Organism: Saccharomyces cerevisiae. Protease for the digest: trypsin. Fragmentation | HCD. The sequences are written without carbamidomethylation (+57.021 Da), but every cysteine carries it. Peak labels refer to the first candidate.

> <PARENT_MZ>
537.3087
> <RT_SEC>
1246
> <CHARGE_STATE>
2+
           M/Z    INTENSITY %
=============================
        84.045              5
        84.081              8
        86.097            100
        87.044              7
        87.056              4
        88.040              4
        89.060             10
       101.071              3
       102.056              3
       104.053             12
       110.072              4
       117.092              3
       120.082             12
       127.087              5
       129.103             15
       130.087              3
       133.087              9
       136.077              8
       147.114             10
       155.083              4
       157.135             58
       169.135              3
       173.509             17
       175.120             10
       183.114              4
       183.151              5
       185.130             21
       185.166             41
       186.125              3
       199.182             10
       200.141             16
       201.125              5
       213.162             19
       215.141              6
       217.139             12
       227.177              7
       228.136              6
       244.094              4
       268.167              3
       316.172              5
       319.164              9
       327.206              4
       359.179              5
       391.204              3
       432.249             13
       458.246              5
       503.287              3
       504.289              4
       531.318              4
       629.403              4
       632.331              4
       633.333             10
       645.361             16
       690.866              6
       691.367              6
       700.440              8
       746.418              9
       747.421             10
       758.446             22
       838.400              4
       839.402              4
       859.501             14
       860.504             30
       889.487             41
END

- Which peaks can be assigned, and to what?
  147.114  y1
319.164  y3
432.249  y4
531.318  y5
645.361  y6
758.446  y7
889.487  y8
185.130  b2
316.172  b3
129.103  y1-H2O
130.087  y1-NH3
157.135  a2
185.166  internal-VL-CO
200.141  internal-LN-CO
213.162  internal-VL
228.136  internal-LN
327.206  internal-LNV
359.179  internal-MLN
458.246  internal-MLNV
84.081  immonium K-NH3
86.097  immonium L/I
87.056  immonium N
88.040  immonium D
104.053  immonium M

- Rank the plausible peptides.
    AIMLNVLGDK (secure)